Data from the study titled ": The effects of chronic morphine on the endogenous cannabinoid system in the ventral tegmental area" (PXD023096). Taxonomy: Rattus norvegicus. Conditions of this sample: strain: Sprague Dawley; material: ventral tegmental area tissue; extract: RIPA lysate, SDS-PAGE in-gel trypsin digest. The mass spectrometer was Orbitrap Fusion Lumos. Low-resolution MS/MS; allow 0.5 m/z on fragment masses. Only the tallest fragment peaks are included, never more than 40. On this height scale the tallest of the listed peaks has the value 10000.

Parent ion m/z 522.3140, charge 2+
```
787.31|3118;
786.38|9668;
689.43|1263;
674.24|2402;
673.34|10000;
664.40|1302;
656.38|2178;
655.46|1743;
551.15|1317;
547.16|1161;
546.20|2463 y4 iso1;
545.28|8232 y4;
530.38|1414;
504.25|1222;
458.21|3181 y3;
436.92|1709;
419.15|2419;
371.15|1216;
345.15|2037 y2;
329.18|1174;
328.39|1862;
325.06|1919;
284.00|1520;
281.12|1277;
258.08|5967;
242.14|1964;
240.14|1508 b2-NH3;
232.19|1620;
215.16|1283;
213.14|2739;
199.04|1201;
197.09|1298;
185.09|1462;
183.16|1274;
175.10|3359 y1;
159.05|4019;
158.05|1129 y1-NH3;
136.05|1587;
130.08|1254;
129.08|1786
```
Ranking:
1) QKIESIK(ac)R (prob. 99%)
Error: -0.0 ppm
Intensity explained: 22%
Cleavages seen: 4 of 7
Stretches of unproven order: Q1-E4